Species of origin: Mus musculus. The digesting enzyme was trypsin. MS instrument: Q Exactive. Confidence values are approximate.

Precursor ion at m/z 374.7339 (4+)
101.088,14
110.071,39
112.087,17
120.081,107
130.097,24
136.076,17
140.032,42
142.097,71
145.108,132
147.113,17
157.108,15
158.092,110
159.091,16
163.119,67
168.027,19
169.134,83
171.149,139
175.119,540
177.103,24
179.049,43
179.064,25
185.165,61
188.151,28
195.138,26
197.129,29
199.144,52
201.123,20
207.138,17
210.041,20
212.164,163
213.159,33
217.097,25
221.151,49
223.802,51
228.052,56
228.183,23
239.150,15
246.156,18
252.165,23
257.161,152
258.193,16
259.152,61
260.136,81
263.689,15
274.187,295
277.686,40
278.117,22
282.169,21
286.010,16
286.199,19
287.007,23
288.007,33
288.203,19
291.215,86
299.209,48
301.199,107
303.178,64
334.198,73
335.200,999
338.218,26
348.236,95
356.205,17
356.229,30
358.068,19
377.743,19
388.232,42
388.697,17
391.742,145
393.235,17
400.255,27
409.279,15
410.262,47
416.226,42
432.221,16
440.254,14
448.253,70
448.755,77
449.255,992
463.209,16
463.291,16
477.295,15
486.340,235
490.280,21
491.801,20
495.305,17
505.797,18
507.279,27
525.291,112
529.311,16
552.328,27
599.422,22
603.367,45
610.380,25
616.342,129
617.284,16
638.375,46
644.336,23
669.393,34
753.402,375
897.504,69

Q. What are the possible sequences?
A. (itraq4)-HK(itraq4)DIDILVVR - almost certain

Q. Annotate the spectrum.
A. 175.12 = y1 | 274.19 = y2 | 486.34 = y4 | 599.42 = y5 | 282.17 = b1 | 277.69 = b2^2+ | 669.39 = b3 | 335.20 = b3^2+ | 223.80 = b3^3+ | 391.74 = b4^2+ | 897.50 = b5 | 449.26 = b5^2+ | 505.80 = b6^2+ | 157.11 = y1-H2O | 158.09 = y1-NH3 | 257.16 = y2-NH3 | 356.23 = y3-NH3 | 440.25 = b5-H2O^2+ | 171.15 = internal VV-CO | 185.17 = internal LV-CO | 199.14 = internal VV | 213.16 = internal LV | 388.23 = internal K(itraq4)D | 616.34 = internal K(itraq4)DID | 110.07 = Imm-H | 112.09 = Imm-R-NH3 | 145.11 = cleaved tag